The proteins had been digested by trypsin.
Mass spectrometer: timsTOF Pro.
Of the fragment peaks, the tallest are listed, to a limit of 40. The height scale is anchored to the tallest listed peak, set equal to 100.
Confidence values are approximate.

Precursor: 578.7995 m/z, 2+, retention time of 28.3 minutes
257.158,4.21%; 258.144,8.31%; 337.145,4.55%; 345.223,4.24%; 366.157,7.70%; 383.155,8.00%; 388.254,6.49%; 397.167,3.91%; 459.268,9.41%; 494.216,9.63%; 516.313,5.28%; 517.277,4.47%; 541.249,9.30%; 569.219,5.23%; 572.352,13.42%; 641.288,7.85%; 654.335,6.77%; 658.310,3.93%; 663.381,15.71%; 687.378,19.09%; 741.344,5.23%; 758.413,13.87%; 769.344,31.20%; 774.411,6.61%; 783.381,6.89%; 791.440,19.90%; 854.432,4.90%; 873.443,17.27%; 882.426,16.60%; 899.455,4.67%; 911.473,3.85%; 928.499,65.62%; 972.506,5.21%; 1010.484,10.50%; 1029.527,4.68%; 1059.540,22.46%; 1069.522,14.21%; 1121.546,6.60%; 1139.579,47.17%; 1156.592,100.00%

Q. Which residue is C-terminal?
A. Residue: lysine (K).

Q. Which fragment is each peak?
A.
y3 +IQK	388.254
y4 +Q	516.313
y5 +F	663.381
y6 +Q	791.440
y7 +H	928.499
y8 +M	1059.540
b3 +PMH	366.157
b4 +Q	494.216
b5 +F	641.288
b6 +Q	769.344
b7 +I	882.426
b8 +Q	1010.484
y2-H2O	257.158
y2-NH3	258.144
y6-NH3	774.411
y7-NH3	911.473
a6	741.344
a7	854.432
precursor	1156.592
internal-MHQ	397.167
internal-QFQI	517.277
internal-HQFQ	541.249

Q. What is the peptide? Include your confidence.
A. PMHQFQIQK
How sure: very strong, 99%

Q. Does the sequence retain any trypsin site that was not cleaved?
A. Zero missed sites.

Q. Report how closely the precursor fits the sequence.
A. Compared with the calculated m/z (578.8002), the error amounts to -1.3 ppm.

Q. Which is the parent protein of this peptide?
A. ATP synthase subunit a (atpB, A0A0H3C557), residues 4 to 12.